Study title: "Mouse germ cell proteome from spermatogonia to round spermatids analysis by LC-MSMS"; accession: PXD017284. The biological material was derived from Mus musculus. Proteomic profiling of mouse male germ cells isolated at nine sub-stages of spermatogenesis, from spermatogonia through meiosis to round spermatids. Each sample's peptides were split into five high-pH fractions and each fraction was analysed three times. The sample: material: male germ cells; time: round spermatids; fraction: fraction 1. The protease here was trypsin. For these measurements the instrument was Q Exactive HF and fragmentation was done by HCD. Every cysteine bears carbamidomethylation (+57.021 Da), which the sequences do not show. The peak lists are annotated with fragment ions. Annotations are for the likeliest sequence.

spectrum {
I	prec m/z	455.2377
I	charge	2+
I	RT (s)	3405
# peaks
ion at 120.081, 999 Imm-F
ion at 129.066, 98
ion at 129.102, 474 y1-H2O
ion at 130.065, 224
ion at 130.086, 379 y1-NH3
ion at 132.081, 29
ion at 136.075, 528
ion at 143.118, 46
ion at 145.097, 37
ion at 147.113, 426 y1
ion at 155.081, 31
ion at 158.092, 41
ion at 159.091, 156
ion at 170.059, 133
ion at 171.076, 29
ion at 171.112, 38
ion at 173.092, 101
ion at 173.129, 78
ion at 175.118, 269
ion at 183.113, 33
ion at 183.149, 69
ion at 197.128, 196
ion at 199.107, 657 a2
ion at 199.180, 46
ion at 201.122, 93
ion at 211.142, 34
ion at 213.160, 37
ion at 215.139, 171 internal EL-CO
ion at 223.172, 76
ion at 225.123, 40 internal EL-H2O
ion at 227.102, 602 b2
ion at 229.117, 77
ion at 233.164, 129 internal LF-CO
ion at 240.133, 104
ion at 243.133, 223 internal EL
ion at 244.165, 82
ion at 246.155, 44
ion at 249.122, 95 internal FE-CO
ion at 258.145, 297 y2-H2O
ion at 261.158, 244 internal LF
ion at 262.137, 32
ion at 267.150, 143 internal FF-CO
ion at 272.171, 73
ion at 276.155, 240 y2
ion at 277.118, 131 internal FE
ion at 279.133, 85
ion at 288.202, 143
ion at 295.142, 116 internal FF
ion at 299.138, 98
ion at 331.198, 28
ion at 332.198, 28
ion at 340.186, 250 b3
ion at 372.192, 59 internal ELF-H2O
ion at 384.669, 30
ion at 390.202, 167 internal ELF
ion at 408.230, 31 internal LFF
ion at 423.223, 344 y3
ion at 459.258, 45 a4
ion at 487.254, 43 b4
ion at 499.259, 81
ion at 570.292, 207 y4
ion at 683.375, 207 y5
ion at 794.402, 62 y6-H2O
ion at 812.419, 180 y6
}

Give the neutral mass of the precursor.
It is 908.461 Da, since (m/z − 1.00728) × 2 gives that value.

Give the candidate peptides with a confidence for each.
* PELFFEK, probability 99%

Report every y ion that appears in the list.
y1, y2, y3, y4, y5 and y6.

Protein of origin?
Testicular spindle-associated protein SHCBP1L (Shcbp1l, Q3TTP0), residues 151 to 157.

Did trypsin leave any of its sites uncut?
The peptide contains none.

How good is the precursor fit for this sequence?
theoretical_mz=455.2395; error=-3.9 ppm.